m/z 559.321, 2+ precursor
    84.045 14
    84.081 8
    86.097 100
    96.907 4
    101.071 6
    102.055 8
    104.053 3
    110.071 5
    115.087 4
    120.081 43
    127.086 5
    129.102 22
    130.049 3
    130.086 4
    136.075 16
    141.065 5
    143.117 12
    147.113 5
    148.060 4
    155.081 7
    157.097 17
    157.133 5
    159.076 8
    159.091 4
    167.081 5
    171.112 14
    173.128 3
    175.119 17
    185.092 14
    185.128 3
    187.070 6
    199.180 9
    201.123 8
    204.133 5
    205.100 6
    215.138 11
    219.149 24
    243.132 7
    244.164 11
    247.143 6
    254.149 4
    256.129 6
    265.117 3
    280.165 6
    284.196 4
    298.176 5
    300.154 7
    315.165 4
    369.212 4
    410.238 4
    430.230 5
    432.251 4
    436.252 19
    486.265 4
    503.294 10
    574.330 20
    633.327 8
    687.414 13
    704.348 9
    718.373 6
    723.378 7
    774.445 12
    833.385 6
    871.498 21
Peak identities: 175.119: y1+ | 503.294: y5+ | 574.330: y6+ | 687.414: y7+ | 774.445: y8+ | 871.498: y9+ | 436.252: y9++ | 247.143: b2+ | 486.265: y5-NH3+ | 219.149: a2+ | 141.065: int AS-H2O | 143.117: int GI-CO | 157.097: int PS-CO | 157.133: int LA-CO | 159.076: int AS | 167.081: int PS-H2O | 171.112: int GI | 173.128: int SL-CO | 185.092: int PS | 185.128: int LA | 201.123: int SL | 280.165: int PSL-H2O | 298.176: int PSL | 369.212: int PSLA | 86.097: imm L/I | 120.081: imm F
Sequence: FVPSLAASGIR, 99%
Formula: C51H84N14O14 | Calculated monoisotopic mass: 1116.6291 Da | Bonds covered: 6 of 10 | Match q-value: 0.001 | Neutral mass: 1116.627 Da | Stretches of unproven order: F1-V2, A7-I10

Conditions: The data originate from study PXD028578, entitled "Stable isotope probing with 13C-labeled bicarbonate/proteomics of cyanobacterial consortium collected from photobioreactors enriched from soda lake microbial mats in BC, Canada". The sample was prepared from Phormidium sp. OSCR. Cell pellets lysed in SDT buffer with bead beating and heating; FASP tryptic digestion; nanoLC on 50 cm PepMap C18 column, 260 min gradient, Q Exactive Plus Orbitrap; 13C/12C of peptides by Calis-p. Experimental condition: material: cell pellet; treatment: 13C-bicarbonate (2% 13C); setting: stirred photobioreactor, 16:8 h light:dark. Protein cleavage by trypsin. Fragmentation technique: HCD.